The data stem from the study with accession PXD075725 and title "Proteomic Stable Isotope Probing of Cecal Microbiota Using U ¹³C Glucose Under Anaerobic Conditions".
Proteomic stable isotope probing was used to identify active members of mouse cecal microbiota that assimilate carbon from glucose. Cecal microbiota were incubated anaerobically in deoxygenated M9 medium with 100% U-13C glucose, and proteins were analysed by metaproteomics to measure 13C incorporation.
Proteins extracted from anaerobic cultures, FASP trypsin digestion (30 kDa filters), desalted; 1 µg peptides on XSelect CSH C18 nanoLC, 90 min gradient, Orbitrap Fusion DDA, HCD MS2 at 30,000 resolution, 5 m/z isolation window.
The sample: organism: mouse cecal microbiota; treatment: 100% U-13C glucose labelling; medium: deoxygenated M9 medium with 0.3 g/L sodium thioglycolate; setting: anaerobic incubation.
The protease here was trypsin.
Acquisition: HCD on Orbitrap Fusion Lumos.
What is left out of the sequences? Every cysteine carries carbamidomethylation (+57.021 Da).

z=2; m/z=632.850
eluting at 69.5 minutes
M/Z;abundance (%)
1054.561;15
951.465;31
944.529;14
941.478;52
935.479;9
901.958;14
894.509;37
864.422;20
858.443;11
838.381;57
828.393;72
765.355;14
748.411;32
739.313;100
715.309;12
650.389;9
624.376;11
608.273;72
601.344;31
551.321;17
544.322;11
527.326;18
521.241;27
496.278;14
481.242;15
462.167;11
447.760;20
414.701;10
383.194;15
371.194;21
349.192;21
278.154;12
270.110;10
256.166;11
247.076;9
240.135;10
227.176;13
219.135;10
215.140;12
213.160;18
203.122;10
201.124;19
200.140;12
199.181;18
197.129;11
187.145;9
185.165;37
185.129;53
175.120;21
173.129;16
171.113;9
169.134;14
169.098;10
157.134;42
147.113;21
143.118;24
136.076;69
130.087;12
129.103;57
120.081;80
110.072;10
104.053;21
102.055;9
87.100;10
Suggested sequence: IAADPFVGKLSF
Estimated probability: 0.75
Also possible: none close
Measured neutral mass: 1263.685 Da
Fragment ions:
F immonium	120.081
b2	185.129
a2	157.134
y8	894.509
b4	371.194
y8(2+)	447.760
y5	551.321
b3	256.166
y6	650.389